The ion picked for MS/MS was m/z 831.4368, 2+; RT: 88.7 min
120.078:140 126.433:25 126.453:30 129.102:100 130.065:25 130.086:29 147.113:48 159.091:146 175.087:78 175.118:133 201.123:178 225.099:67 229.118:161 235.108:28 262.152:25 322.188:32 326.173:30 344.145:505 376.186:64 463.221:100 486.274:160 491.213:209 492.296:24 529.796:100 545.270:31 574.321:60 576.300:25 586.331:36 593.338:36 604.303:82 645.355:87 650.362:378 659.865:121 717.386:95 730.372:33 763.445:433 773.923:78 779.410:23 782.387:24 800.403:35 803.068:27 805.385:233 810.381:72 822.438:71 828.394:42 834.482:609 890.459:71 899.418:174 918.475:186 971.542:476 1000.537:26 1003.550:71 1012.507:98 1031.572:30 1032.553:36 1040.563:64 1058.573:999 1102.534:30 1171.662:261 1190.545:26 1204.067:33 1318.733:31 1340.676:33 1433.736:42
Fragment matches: 175.118 [y1], 201.123 [a2], 225.099 [internal SH], 229.118 [b2], 322.188 [y2], 344.145 [b3], 376.186 [internal LDF], 463.221 [a4], 486.274 [y9++], 491.213 [b4], 492.296 [y4], 529.796 [y10++], 576.300 [a5], 586.331 [y11++], 593.338 [y5], 604.303 [b5], 650.362 [y6], 659.865 [y12++], 717.386 [y13++], 763.445 [y7], 773.923 [y14++], 810.381 [b7-H2O], 822.438 [prec-H2O++], 828.394 [b7], 834.482 [y8], 899.418 [b8], 971.542 [y9], 1012.507 [b9], 1040.563 [y10-H2O], 1058.573 [y10], 1171.662 [y11], 1318.733 [y12], 1340.676 [b13], 1433.736 [y13]
Candidate: DLDFLSHALGTAVFR, 0.99
Calculated monoisotopic mass: 1660.8573 Da | Precursor error: +1.0 ppm | Matched intensity: 77% | Bond coverage: 13 of 14 | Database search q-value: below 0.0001 | Protein: RAD50-interacting protein 1 (SMACR_03709, A0A8S9A0Y9) | Position in protein: 645-659 | Species: Sordaria macrospora | Precursor neutral mass: 1660.859 Da | Stretches of unproven order: A12-V13

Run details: The sample is from Sordaria macrospora. The protease used was trypsin.